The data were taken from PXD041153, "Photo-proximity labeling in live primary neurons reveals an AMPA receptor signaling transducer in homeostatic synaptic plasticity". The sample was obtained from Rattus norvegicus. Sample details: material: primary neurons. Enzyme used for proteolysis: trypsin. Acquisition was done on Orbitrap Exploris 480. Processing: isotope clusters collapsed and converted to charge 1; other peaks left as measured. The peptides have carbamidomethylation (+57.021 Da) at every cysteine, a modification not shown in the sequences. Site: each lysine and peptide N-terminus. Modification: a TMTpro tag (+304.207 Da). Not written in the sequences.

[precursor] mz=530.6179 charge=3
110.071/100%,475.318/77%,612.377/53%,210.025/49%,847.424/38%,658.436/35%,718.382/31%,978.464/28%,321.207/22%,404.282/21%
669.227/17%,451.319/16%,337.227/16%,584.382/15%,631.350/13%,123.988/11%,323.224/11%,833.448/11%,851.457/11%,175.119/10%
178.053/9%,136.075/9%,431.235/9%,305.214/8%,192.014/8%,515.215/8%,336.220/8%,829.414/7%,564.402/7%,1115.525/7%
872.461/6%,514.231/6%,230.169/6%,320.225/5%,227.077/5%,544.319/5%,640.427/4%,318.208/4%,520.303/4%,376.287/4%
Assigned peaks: 175.12 [y1+]; 431.24 [y4+]; 544.32 [y5+]; 631.35 [y6+]; 718.38 [y7+]; 847.42 [y8+]; 978.46 [y9+]; 1115.53 [y10+]; 404.28 [b1+]; 475.32 [b2+]; 612.38 [b3+]; 872.46 [b5+]; 829.41 [y8-H2O+]; 376.29 [a1+]; 584.38 [a3+]; 110.07 [immonium H]; 305.21 [cleaved tag]
Peptide matches:
#1 VAHMESSLGQAR (0.99)
Modifications: only the fixed ones
Chemical formula: C60[13C]7H113N19[15N]2O21S
Intensity explained: 61%
Backbone bonds with an ion: 9 of 11
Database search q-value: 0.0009
Source protein: Nestin (Nes, P21263)
Taxon: Rattus norvegicus
Observed mass: 1588.832 Da
Residues the ladder does not order: G9-A11